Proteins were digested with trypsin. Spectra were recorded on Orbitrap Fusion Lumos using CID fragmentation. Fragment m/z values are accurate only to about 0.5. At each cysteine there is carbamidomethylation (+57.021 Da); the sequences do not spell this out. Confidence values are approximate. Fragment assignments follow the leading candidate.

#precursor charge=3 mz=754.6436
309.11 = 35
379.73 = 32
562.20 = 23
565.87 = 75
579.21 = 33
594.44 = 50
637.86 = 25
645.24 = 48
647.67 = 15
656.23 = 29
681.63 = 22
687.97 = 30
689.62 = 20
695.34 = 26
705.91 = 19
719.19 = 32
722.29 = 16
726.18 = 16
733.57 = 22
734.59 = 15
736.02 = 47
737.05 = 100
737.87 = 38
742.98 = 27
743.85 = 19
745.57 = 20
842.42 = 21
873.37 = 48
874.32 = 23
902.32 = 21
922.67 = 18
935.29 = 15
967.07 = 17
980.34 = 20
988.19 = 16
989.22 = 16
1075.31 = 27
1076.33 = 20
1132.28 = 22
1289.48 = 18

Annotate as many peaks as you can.
562.20 y5, 379.73 y7^2+, 873.37 y8, 565.87 y10^2+, 594.44 y11^2+, 637.86 y12^2+, 842.42 y15^2+, 922.67 y16^2+, 980.34 y17^2+, 579.21 b5, 726.18 b6, 988.19 b8, 1075.31 b9, 1132.28 b10, 695.34 b12^2+ or y13^2+, 874.32 y8 isotope, 1076.33 b9 isotope

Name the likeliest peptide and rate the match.
AMTDCFM(ox)DSGPCDPVSQSLK
Confidence in the match: 95%

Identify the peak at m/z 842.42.
At m/z 842.42: y15^2+, corresponding to the last 15 residues (FMDSGPCDPVSQSLK), charge 2+.

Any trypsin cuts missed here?
No missed cleavages.